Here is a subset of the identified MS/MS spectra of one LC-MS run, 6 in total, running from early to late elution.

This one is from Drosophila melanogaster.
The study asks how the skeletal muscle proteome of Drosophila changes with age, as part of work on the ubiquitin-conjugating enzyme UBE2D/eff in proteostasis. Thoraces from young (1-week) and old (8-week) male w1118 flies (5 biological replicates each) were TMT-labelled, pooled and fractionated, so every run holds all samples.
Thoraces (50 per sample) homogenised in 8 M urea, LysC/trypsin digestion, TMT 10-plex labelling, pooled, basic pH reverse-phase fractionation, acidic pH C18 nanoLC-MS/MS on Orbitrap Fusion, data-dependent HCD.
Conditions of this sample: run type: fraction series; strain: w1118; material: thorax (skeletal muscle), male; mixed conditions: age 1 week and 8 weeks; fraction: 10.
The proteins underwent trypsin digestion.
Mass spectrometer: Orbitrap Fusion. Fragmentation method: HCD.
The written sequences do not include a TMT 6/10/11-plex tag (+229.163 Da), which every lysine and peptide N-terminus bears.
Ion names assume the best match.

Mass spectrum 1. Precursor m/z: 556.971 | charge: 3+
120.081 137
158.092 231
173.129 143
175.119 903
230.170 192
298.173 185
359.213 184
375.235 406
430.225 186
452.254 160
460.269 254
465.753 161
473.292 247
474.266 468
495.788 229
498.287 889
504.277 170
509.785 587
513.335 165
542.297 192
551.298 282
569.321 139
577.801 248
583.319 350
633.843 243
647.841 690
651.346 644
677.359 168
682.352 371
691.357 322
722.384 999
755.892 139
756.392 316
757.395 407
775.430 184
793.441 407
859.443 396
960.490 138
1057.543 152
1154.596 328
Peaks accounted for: 175.119 is y1 +R, 375.235 is y3 +SI, 504.277 is y4 +E, 651.346 is y5 +F, 722.384 is y6 +A, 859.443 is y7 +H, 430.225 is y7^2, 960.490 is y8 +T, 1057.543 is y9 +P, 1154.596 is y10 +P, 577.801 is y10^2, 359.213 is b1 +E, 474.266 is b6^2, 509.785 is b7^2 +A, 583.319 is b8^2 +F, 647.841 is b9^2 +E, 691.357 is b10^2 +S, 158.092 is y1-NH3, 498.287 is b2-NH3, 298.173 is b3-NH3^2, 793.441 is b5-NH3, 465.753 is b6-NH3^2, 682.352 is b10-H2O^2, 551.298 is p-NH3^3, 120.081 is imm F, 230.170 is intact tag
Proposed peptides:
#1 ERPPTHAFESIR (prob. 0.99)
Cleavages seen: 11 of 11
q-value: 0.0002
Protein: NADH dehydrogenase (ubiquinone) complex I, assembly factor 6 homolog (sicily, Q9VYS5)
Protein positions: 161-172

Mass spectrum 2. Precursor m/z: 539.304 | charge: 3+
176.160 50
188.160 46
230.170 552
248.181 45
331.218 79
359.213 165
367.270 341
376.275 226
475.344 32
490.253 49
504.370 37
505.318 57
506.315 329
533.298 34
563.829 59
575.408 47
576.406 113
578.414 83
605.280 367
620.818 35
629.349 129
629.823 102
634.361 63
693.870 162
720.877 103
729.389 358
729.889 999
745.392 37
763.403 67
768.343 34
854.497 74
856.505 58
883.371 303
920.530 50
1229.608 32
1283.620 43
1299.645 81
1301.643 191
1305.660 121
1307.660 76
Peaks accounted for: 376.275 is y1 +K, 367.270 is y2^2 +K, 506.315 is y4^2 +YD, 563.829 is y5^2 +D, 629.349 is y6^2 +M, 359.213 is b1 +E, 490.253 is b2 +M, 605.280 is b3 +D, 768.343 is b4 +Y, 883.371 is b5 +D, 620.818 is b6^2 +K, 331.218 is a1, 533.298 is p-H2O^3, 230.170 is intact tag
Proposed peptides:
#1 EMDYDKK (prob. 0.99)
Cleavages seen: 6 of 6
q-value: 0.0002
Protein: Cysteine desulfurase, mitochondrial (Nfs1, Q9VKD3)
Protein positions: 319-325

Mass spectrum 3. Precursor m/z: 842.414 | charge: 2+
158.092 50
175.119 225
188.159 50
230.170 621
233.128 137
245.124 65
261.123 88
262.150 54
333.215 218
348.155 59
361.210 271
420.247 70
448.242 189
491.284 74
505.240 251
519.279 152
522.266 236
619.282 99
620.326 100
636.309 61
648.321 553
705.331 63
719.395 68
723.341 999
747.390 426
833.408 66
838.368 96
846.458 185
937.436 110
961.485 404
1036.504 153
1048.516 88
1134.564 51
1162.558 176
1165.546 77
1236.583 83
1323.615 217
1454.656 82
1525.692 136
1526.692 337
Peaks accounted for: 175.119 is y1 +R, 262.150 is y2 +S, 522.266 is y4 +PY, 636.309 is y5 +N, 723.341 is y6 +S, 838.368 is y7 +D, 937.436 is y8 +V, 1036.504 is y9 +V, 1165.546 is y10 +E, 1236.583 is y11 +A, 1323.615 is y12 +S, 361.210 is b1 +M, 448.242 is b2 +S, 519.279 is b3 +A, 648.321 is b4 +E, 747.390 is b5 +V, 846.458 is b6 +V, 961.485 is b7 +D, 1048.516 is b8 +S, 1162.558 is b9 +N, 158.092 is y1-NH3, 245.124 is y2-NH3, 505.240 is y4-NH3, 619.282 is y5-NH3, 705.331 is y6-H2O, 333.215 is a1, 420.247 is a2, 491.284 is a3, 620.326 is a4, 719.395 is a5, 1134.564 is a9, 833.408 is p-H2O^2, 233.128 is int. PY-CO, 261.123 is int. PY, 348.155 is int. PYS, 230.170 is intact tag
Proposed peptides:
#1 MSAEVVDSNPYSR (prob. 0.99)
Cleavages seen: 11 of 12
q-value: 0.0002
Protein: Ubiquitin-like modifier-activating enzyme 5 (Uba5, Q9VYY3)
Protein positions: 43-55

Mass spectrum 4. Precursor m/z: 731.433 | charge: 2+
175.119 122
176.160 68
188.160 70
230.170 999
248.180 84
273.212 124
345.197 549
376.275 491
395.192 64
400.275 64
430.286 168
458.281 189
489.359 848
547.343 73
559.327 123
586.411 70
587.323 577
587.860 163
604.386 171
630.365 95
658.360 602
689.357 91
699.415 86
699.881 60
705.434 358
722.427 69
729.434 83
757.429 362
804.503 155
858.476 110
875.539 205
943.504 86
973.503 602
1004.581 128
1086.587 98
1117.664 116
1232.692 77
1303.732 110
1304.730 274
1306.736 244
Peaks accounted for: 376.275 is y1 +K, 489.359 is y2 +L, 604.386 is y3 +D, 705.434 is y4 +T, 804.503 is y5 +V, 875.539 is y6 +A, 1004.581 is y7 +E, 1117.664 is y8 +L, 345.197 is b1 +D, 458.281 is b2 +L, 587.323 is b3 +E, 658.360 is b4 +A, 757.429 is b5 +V, 858.476 is b6 +T, 973.503 is b7 +D, 1086.587 is b8 +L, 430.286 is a2, 630.365 is a4, 729.434 is a5, 722.427 is p-H2O^2, 230.170 is intact tag
Proposed peptides:
#1 DLEAVTDLK (prob. 0.99)
Cleavages seen: 8 of 8
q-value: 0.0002

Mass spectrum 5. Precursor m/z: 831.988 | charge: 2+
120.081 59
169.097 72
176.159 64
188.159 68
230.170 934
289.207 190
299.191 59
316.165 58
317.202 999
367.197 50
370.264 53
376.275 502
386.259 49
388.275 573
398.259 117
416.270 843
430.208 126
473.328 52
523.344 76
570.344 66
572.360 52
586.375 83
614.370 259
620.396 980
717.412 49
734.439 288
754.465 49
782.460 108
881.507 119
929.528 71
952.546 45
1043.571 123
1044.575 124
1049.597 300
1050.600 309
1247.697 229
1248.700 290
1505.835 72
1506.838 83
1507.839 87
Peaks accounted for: 376.275 is y1 +K, 523.344 is y2 +F, 620.396 is y3 +P, 734.439 is y4 +N, 881.507 is y5 +F, 952.546 is y6 +A, 1049.597 is y7 +P, 1247.697 is y9 +PT, 317.202 is b1 +S, 416.270 is b2 +V, 614.370 is b4 +PT, 782.460 is b6 +PA, 929.528 is b7 +F, 1043.571 is b8 +N, 717.412 is y4-NH3, 398.259 is b2-H2O, 289.207 is a1, 388.275 is a2, 586.375 is a4, 754.465 is a6, 169.097 is int. PA, 316.165 is int. PAF, 367.197 is int. PTPA, 430.208 is int. PAFN, 120.081 is imm F, 230.170 is intact tag, 1044.575 is b8 iso1, 1050.600 is y7 iso1, 1248.700 is y9 iso1
Proposed peptides:
#1 SVPTPAFNPFK (prob. 0.99)
Cleavages seen: 9 of 10
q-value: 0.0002
Protein: Serine-arginine repetitive matrix 2/3/4, isoform F (Srrm234, A8JNI2)
Protein positions: 913-923

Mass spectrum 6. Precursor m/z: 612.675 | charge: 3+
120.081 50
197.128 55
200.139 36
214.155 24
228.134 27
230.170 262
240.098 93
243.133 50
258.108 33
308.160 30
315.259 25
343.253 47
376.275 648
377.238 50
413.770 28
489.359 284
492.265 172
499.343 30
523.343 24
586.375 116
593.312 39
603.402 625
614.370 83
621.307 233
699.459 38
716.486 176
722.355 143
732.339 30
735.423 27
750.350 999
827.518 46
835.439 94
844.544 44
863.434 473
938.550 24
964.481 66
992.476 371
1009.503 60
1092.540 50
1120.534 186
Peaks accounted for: 376.275 is y1 +K, 489.359 is y2 +L, 603.402 is y3 +N, 716.486 is y4 +I, 844.544 is y5 +Q, 377.238 is b1 +F, 492.265 is b2 +D, 621.307 is b3 +E, 750.350 is b4 +E, 863.434 is b5 +L, 992.476 is b6 +E, 1120.534 is b7 +Q, 586.375 is y3-NH3, 699.459 is y4-NH3, 827.518 is y5-NH3, 732.339 is b4-H2O, 593.312 is a3, 722.355 is a4, 835.439 is a5, 964.481 is a6, 1092.540 is a7, 200.139 is int. IN-CO, 228.134 is int. IN, 240.098 is int. EQ-H2O, 243.133 is int. EL, 258.108 is int. EQ, 120.081 is imm F, 230.170 is intact tag
Proposed peptides:
#1 FDEELEQINLK (prob. 0.99)
Cleavages seen: 10 of 10
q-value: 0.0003